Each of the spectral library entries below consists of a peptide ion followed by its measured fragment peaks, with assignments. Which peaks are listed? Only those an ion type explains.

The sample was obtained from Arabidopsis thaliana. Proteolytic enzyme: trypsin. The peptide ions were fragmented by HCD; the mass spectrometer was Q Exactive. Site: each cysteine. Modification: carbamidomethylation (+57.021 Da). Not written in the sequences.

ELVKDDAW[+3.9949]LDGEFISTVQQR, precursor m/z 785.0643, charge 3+
175.119 9 y1+
187.071 6 int(DA)
201.123 4 int(IS)
215.139 11 a2+
233.165 9 int(FI-CO)
243.134 10 b2+
261.160 4 int(FI)
277.119 4 int(EF)
302.099 7 int(DDA)
303.178 7 y2+
334.140 4 int(GEF)
342.202 3 b3+
430.193 5 int(KDDA)
431.236 20 y3+
530.305 14 y4+
631.353 24 y5+
679.317 6 b12-H2O++
688.322 13 b12++
700.367 4 y6-H2O+
701.358 4 y6-NH3+
718.385 100 y6+
752.850 6 b13-H2O++
761.858 13 b13++
771.391 9 b7+
818.404 4 b14++
831.469 47 y7+
943.447 3 b8-H2O+
961.460 9 b8+
978.538 33 y8+
1056.538 3 b9-H2O+
1074.548 8 b9+
1107.581 4 y9+
1164.604 9 y10+
1171.565 3 b10-H2O+
1189.576 8 b10+
1279.629 10 y11+
1357.634 4 b12-H2O+
1375.641 14 b12+
1522.704 7 b13+
Probability: 90%

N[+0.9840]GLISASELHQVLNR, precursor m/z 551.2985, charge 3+
173.056 5 b2+
175.119 3 y1+
199.181 3 int(LI-CO)
201.124 4 int(IS)
227.176 3 int(LI)
251.149 3 int(LH)
258.145 21 a3+
286.140 35 b3+
289.161 5 y2+
371.231 10 a4+
375.150 3 int(SASE)
383.719 8 y6++
399.223 4 b4+
402.247 6 y3+
440.263 3 y7++
486.256 3 b5+
493.949 2 y13+++
501.315 7 y4+
548.299 13 y9++
574.814 3 y10-H2O++
583.818 25 y10++
618.331 3 y11-H2O++
627.333 100 y11++
629.371 12 y5+
674.876 3 y12-H2O++
683.876 43 y12++
766.430 15 y6+
768.935 2 y14++
769.440 4 y14++ M+1
879.517 7 y7+
1095.595 4 y9+
Probability: 99%

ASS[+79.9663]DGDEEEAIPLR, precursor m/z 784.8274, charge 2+
159.076 2 b2+
175.119 7 y1+
288.203 2 y2+
326.075 1 b3+
343.124 2 b4-H3PO4+
367.245 1 y3-H2O+
368.229 2 y3-NH3+
385.256 100 y3+
441.100 2 b4+
498.340 13 y4+
569.377 14 y5+
613.151 3 b6+
656.804 13 y12-H3PO4++
698.419 15 y6+
700.320 2 y13-H3PO4++
735.839 3 p-H3PO4++
775.821 2 p-H2O++
809.450 1 y7-H2O+
827.462 15 y7+
938.496 2 y8-H2O+
956.504 11 y8+
973.339 2 b10-H3PO4+
1000.277 1 b9+
1071.316 3 b10+
1071.531 7 y9+
1086.421 2 b11-H3PO4+
1128.553 9 y10+
1166.387 2 b11-H2O+
1184.399 7 b11+
1243.581 4 y11+
1312.599 2 y12-H3PO4+
Probability: 98%